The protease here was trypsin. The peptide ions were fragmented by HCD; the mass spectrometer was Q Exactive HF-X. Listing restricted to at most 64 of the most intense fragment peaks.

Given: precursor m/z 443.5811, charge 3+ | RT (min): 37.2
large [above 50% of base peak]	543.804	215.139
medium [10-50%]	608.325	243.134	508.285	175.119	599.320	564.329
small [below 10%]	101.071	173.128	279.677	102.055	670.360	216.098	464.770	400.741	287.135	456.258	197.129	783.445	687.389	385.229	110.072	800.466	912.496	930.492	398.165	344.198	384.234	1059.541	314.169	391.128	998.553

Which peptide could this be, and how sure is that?
LEASQLEGVARR
Chance of being right: 99%
Lower-ranked matches: n/a

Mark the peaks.
imm(Q)	101.071
imm(E)	102.055
y1	175.119
a2	215.139
internal SQ	216.098
b2	243.134
y5²⁺	279.677
internal ASQ	287.135
b3	314.169
y6²⁺	344.198
internal GVAR	384.234
y3-NH3	385.229
y7²⁺	400.741
y8-NH3²⁺	456.258
y8²⁺	464.770
y9²⁺	508.285
y10²⁺	543.804
y11-H2O²⁺	599.320
y11²⁺	608.325
y6-NH3	670.360
y6	687.389
y7-NH3	783.445
y7	800.466

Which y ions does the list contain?
y1, y5, y6, y7, y8, y9, y10 and y11.

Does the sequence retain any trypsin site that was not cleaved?
1 found, after R11.

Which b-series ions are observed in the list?
b2 and b3.